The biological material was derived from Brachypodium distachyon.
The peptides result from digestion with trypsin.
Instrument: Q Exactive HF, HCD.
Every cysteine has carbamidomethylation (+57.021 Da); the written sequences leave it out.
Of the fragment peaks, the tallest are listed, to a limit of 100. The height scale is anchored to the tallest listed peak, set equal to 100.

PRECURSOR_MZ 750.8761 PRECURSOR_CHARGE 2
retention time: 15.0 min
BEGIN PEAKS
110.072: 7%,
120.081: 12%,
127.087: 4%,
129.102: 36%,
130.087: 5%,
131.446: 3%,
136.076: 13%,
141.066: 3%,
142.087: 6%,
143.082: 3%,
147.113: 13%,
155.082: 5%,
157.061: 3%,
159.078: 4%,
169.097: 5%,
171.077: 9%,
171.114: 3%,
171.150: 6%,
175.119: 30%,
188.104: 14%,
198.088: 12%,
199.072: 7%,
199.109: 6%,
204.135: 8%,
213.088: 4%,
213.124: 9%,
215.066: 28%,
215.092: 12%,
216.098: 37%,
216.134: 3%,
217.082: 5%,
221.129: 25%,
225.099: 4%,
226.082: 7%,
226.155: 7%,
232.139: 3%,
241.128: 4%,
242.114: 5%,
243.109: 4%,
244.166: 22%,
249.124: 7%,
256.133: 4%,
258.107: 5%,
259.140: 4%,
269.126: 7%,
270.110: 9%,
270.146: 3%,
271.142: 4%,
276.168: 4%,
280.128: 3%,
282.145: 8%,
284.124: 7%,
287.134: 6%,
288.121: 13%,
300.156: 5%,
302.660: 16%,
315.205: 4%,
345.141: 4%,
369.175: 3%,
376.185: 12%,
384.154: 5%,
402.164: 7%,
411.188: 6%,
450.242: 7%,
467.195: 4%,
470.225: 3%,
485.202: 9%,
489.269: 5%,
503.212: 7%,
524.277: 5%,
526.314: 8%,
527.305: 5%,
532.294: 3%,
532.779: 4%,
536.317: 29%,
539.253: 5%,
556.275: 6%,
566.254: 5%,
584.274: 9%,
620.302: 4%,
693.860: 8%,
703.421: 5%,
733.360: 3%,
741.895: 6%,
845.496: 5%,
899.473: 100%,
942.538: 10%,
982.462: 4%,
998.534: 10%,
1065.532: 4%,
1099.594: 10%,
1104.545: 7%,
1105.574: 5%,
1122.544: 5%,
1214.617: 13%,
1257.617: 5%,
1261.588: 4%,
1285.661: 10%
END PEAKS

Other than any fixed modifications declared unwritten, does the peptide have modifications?
No, none.

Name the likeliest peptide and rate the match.
NTADTVPFEHITR (confidence 99%)

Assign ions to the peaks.
mz,ion
175.119,y1
276.168,y2
526.314,y4
899.473,y7
450.242,y7^2
998.534,y8
1099.594,y9
1214.617,y10
1285.661,y11
693.860,y12^2
216.098,b2
287.134,b3
402.164,b4
503.212,b5
198.088,b2-H2O
199.072,b2-NH3
269.126,b3-H2O
270.110,b3-NH3
384.154,b4-H2O
485.202,b5-H2O
584.274,b6-H2O
188.104,a2
259.140,a3
288.121,int(TAD)
110.072,H immonium
120.081,F immonium

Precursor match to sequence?
Error in ppm: +0.5 (calculated m/z 750.8757).